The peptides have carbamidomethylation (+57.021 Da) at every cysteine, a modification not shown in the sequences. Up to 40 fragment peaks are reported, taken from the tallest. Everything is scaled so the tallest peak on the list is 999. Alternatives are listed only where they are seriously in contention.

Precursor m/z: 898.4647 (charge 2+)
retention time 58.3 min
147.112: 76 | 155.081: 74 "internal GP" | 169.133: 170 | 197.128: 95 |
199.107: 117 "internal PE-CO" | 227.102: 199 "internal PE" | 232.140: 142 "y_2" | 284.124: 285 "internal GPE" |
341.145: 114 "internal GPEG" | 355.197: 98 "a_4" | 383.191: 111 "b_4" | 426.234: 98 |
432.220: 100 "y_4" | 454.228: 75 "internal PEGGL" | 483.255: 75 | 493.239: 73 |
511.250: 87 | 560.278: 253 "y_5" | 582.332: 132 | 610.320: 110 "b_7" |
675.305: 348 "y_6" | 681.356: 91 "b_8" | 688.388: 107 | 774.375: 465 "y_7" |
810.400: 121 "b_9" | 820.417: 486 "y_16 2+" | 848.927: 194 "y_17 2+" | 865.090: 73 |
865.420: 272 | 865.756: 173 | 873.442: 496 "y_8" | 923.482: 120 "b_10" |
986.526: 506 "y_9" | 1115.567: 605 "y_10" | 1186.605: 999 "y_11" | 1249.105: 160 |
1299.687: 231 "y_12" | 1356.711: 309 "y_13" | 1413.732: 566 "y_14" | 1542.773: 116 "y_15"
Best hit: VGPEGGLAELVVDQAEGR
Confidence in the match: high
Mods: none | Precursor error: +2.0 ppm | Bonds covered: 15 of 17 | Neutral mass: 1794.915 Da

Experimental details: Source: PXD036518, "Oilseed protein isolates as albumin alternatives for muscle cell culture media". Recorded for this sample: organism: Brassica napus; material: rapeseed protein isolate; extract: alkaline extraction, acid precipitation, soluble at pH 7.2, ultrafiltration 3 kDa. For digestion, trypsin was used. Measured on Orbitrap Exploris 480 (HCD).